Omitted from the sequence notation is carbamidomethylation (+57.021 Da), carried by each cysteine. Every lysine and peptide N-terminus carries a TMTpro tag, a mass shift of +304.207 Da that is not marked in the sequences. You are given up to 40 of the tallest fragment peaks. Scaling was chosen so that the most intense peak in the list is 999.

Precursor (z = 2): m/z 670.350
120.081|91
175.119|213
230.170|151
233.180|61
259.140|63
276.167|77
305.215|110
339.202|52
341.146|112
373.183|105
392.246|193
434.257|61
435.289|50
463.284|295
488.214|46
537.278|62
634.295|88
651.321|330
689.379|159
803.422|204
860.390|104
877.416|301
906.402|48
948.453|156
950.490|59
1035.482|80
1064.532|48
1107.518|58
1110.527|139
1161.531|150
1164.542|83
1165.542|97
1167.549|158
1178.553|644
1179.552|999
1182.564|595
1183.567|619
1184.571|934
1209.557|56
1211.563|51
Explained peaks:
651.32,y(5)
877.42,y(7)
463.28,b(2)
175.12,y(1)
803.42,b(5)
392.25,b(1)
689.38,b(4)
948.45,y(8)
341.15,int. PEN
305.22,cleaved tag
373.18,y(3)-NH3
860.39,y(7)-NH3
120.08,Imm-F
634.30,y(5)-NH3
276.17,y(2)
259.14,y(2)-NH3
537.28,y(4)
950.49,b(6)
435.29,a(2)
1064.53,b(7)
488.21,int. PENF
Best match: SAPENFNTR
Probability correct: 0.99
Also possible: -
Modified residues: only the fixed ones | Theoretical neutral mass: 1338.6853 Da | Explained intensity: 36% | Backbone bonds with an ion: 7 of 8 | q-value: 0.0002 | Organism: Mus musculus

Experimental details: The sample was prepared from Mus musculus. Conditions of this sample: material: cerebellum; tmt mix: wild type and Fmr1 knockout. The digestion used trypsin. Fragment spectra were generated by HCD and measured on Orbitrap Eclipse.